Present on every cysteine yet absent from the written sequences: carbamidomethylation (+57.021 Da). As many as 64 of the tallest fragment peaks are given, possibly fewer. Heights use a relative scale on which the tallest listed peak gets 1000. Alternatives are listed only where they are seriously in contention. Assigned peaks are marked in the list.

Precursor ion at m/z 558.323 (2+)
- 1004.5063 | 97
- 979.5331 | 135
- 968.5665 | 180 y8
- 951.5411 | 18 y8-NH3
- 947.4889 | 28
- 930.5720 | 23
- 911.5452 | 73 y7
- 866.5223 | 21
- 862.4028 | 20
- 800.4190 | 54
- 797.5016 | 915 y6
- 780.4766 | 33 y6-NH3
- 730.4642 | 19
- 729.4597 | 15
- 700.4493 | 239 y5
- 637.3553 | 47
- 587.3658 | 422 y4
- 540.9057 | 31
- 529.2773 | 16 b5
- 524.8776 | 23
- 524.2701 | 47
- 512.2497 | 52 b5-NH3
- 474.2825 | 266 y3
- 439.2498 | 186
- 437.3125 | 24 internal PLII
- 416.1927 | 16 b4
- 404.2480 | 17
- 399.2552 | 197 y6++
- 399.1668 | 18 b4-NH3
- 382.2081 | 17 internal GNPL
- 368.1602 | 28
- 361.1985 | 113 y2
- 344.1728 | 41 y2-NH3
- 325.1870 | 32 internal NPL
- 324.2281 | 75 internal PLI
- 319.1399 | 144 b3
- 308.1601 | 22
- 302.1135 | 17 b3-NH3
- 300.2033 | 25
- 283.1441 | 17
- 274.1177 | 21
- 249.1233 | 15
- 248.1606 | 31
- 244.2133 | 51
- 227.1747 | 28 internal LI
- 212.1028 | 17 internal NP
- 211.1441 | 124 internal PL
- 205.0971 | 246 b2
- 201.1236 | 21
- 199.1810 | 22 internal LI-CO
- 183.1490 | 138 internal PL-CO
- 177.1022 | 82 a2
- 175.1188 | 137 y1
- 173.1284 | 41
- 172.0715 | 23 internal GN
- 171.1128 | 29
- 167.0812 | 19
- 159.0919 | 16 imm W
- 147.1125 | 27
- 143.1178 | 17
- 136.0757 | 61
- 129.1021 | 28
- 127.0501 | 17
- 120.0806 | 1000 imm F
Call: FGNPLIIWR (very high)
Modifications: none; Calculated mass: 1114.6287 Da; Share of listed intensity explained: 79%; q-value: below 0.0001; Protein match: Galactose-inhibitable lectin small subunit, putative (EHI_159870, B1N2V4); Taxon: Entamoeba histolytica; Observed mass: 1114.631 Da
Looks chimeric with: IGFYLFETK/2 at m/z 559.30, with 147.1125 (y1) | 171.1128 (b2) | 248.1606 (y2) | 524.2701 (y4) | 637.3553 (y5) | 800.4190 (y6) | 947.4889 (y7) | 1004.5063 (y8)

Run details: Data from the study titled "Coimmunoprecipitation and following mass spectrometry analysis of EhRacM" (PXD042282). Sample organism: Entamoeba histolytica HM-1:IMSS. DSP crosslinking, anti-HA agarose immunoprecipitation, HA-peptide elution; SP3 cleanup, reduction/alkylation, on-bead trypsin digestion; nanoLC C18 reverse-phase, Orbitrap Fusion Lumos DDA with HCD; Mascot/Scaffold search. Sample conditions: strain: HM-1:IMSS; material: trophozoites; genotype: empty vector (pEhEx-HA mock); treatment: DSP crosslinking; medium: BIS medium; extract: anti-HA co-immunoprecipitation eluate. The digesting enzyme was trypsin. Source instrument: Orbitrap Fusion Lumos.